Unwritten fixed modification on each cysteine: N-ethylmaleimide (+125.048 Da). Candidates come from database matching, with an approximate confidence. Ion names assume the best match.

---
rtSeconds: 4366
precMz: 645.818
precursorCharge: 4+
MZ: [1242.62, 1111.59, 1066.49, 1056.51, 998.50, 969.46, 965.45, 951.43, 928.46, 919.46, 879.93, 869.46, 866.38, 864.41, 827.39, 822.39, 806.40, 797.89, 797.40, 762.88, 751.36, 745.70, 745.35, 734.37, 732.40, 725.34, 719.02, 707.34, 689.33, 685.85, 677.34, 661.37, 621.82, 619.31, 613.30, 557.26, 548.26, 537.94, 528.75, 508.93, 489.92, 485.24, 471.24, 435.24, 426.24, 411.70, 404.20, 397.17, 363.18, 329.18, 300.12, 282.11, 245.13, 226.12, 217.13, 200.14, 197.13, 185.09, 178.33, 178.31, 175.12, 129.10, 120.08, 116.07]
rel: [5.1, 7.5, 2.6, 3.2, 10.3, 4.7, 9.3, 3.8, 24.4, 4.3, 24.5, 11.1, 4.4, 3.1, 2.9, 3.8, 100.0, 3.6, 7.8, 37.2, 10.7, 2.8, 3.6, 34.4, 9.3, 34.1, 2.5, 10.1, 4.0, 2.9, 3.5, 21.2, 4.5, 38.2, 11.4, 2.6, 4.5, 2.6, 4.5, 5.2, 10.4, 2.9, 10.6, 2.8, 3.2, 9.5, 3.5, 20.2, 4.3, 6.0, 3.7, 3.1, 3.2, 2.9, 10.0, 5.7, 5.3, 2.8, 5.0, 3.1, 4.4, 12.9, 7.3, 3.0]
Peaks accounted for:
- y(1), 175.12
- y(3)++, 226.12
- y(5), 661.37
- y(6), 732.40
- y(7), 869.46
- y(7)++, 435.24
- y(8), 998.50
- y(9), 1111.59
- y(10), 1242.62
- y(10)++, 621.82
- y(11)++, 685.85
- y(12)++, 734.37
- y(12)+++, 489.92
- y(13)++, 762.88
- y(13)+++, 508.93
- y(14)++, 806.40
- y(14)+++, 537.94
- y(15)++, 879.93
- y(16)++, 928.46
- y(16)+++, 619.31
- y(19)+++, 719.02
- y(20)+++, 751.36
- b(2), 200.14
- b(3), 329.18
- b(4), 426.24
- b(7), 725.34
- b(7)++, 363.18
- b(8), 822.39
- b(8)++, 411.70
- b(9), 969.46
- b(9)++, 485.24
- b(10), 1056.51
- b(10)++, 528.75
- b(11)++, 557.26
- y(10)-NH3++, 613.30
- y(11)-NH3++, 677.34
- y(14)-H2O++, 797.40
- y(14)-NH3++, 797.89
- y(16)-H2O++, 919.46
- b(7)-H2O, 707.34
- b(11)-H2O++, 548.26
- b(18)-H2O++, 951.43
- internal-PF-CO, 217.13
- internal-PF, 245.13
- internal-PSD-H2O, 282.11
- internal-PSD, 300.12
- internal-PPSD, 397.17
- F immonium, 120.08
Suggested sequence: AKEPPSDPFSGPQMLEHAPLFER, 99%
Monoisotopic mass: 2579.2479 Da | Bond coverage: 17 of 22 | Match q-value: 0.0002 | Organism: Rhodotorula toruloides | Residues the ladder does not order: A1-K2, P5-D7, P19-L20, F21-E22

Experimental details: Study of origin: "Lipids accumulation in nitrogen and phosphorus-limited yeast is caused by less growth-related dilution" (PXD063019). The study covers Yarrowia lipolytica and Rhodotorula toruloides. Conditions of this sample: strain: IFO0880; material: cells; method: label-free data-dependent acquisition, Orbitrap Fusion Lumos. The peptides result from digestion with trypsin. The fragmentation method was HCD.